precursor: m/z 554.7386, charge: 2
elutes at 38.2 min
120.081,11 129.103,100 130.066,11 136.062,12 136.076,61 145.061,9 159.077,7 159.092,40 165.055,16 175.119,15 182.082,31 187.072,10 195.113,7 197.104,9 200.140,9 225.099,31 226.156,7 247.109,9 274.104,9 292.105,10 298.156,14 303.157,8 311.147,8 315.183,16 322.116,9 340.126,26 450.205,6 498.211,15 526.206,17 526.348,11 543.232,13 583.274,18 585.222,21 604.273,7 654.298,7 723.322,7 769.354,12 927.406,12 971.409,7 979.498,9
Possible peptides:
1) HSDWKSGEY (confidence 99%)
PTMs: none
Formula: C49H65N13O17
Calculated mass: 1107.4621 Da
Error: +0.5 ppm
Explained intensity: 54%
Backbone bonds with an ion: 6 of 8
Taxon: Homo sapiens
Neutral mass: 1107.463 Da
Order taken from the database: S6-E8
Ion assignments:
120.081,11[?] 129.103,100[?] 130.066,11[?] 136.062,12[?] 136.076,61[immonium Y] 145.061,9[int(SG)] 159.077,7[int(GE-CO)] 159.092,40[immonium W] 165.055,16[?] 175.119,15[?] 182.082,31[y1] 187.072,10[int(GE)] 195.113,7[?] 197.104,9[a2] 200.140,9[?] 225.099,31[b2] 226.156,7[?] 247.109,9[?] 274.104,9[int(SGE)] 292.105,10[?] 298.156,14[?] 303.157,8[?] 311.147,8[?] 315.183,16[int(WK)] 322.116,9[b3-H2O] 340.126,26[b3] 450.205,6[?] 498.211,15[a4] 526.206,17[b4] 526.348,11[?] 543.232,13[?] 583.274,18[y5] 585.222,21[?] 604.273,7[?] 654.298,7[b5] 723.322,7[b6-H2O] 769.354,12[y6] 927.406,12[b8] 971.409,7[y8] 979.498,9[?]

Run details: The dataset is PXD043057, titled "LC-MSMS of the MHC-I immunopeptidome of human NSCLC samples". The sample derives from Homo sapiens. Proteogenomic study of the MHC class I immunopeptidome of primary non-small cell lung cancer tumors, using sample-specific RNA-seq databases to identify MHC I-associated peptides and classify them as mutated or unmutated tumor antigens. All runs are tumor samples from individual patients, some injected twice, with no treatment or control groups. Conditions of this sample: material: lung tumor tissue; clinical group: non-small cell lung carcinoma; extract: MHC class I immunoprecipitation (W6/32), eluted peptides. Take into account that no protease digestion was applied to these peptides. Data acquired on orbitrap.